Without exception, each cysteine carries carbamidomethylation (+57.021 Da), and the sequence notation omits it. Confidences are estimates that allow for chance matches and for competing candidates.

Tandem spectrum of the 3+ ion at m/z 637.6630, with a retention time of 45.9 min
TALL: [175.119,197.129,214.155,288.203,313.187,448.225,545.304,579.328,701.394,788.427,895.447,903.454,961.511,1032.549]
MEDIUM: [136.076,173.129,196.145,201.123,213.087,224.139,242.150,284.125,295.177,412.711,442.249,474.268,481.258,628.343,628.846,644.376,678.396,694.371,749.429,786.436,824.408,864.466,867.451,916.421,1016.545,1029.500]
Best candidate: LDRPPMNALDSGVAADLR (0.99)
Mods: none
Calculated mass: 1909.9680 Da
Precursor mass error: -0.4 ppm
Share of listed intensity explained: 52%
Protein: enoyl-CoA hydratase (echA, Q0RDG2)
Species: Frankia alni
Measured neutral mass: 1909.967 Da
Order taken from the database: L1-P5, M6-N7, A15-D16
Assignments: 175.12 [y1]; 201.12 [a2]; 242.15 [int(VAA)]; 288.20 [y2]; 412.71 [b7++]; 448.23 [b8++]; 474.27 [y4]; 545.30 [y5]; 579.33 [b5]; 644.38 [y6]; 701.39 [y7]; 788.43 [y8]; 824.41 [b7]; 867.45 [a8]; 895.45 [b8]; 903.45 [y9]; 1016.55 [y10]

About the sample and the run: This sample is of Frankia alni ACN14a origin. Protease used: trypsin. Acquisition was done on Q Exactive.